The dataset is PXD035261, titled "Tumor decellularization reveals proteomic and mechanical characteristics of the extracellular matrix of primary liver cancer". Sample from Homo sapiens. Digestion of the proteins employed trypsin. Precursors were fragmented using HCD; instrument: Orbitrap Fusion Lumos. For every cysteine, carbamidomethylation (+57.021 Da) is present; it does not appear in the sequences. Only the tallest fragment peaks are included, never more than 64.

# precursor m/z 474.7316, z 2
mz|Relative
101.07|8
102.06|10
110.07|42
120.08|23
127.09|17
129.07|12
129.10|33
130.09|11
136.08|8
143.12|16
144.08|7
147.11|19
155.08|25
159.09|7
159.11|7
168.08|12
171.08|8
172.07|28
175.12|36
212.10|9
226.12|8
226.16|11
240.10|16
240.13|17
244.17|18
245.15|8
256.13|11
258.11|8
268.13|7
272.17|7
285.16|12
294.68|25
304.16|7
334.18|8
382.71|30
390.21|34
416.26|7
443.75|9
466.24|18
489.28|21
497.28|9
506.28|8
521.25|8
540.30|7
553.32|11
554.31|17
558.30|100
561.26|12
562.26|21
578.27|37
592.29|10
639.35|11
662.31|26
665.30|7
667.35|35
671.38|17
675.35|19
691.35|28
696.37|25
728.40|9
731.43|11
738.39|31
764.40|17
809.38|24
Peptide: EQLGMTNR
Estimated confidence: highly likely, 90%
PTMs: none | Matched intensity: 16% | Protein's organism: Homo sapiens | Observed mass: 947.449 Da | Residues whose order the peaks leave open: E1-Q2, T6-N7
Fragment assignments: 101.07 (imm. Q), 102.06 (a(1)), 175.12 (y(1)), 240.10 (b(2)-H2O), 258.11 (b(2)), 390.21 (y(3)), 521.25 (y(4)), 578.27 (y(5)), 691.35 (y(6))